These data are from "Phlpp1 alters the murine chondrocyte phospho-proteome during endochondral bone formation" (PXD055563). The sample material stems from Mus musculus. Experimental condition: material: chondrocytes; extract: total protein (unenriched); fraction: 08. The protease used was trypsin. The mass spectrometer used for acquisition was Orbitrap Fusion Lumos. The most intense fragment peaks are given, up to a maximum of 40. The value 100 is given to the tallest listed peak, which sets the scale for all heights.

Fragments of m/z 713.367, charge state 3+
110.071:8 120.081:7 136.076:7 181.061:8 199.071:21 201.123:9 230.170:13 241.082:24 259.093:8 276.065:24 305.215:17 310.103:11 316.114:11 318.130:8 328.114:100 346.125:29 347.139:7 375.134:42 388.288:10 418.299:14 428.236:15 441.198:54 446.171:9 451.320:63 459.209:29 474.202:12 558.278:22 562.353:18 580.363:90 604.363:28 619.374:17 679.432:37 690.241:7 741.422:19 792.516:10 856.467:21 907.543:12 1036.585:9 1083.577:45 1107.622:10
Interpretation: (+42.01)-SESLVVC(+57.02)DVAEDLVEK(+304.21)
Reliability: near certain, 99%
Monoisotopic mass: 2137.0785 Da | Explained intensity: 71% | Backbone bonds with an ion: 11 of 15 | Source protein: Glia maturation factor beta (Gmfb, Q9CQI3) | Protein positions: 2-17 | Order not shown by the fragments: S1-E2, V6-V9
Peak assignments:
| m/z | ion |
|---|---|
| 201.123 | int SL |
| 241.082 | b2-H2O |
| 259.093 | b2 |
| 276.065 | int C(+57.02)D |
| 305.215 | cleaved tag |
| 316.114 | int AED |
| 318.130 | a3 |
| 328.114 | b3-H2O |
| 346.125 | b3 |
| 375.134 | int VC(+57.02)D |
| 441.198 | b4-H2O |
| 446.171 | int C(+57.02)DVA |
| 451.320 | y1 |
| 459.209 | b4 |
| 474.202 | int VVC(+57.02)D |
| 558.278 | b5 |
| 562.353 | y2-H2O |
| 580.363 | y2 |
| 679.432 | y3 |
| 792.516 | y4 |
| 907.543 | y5 |
| 1036.585 | y6 |
| 1107.622 | y7 |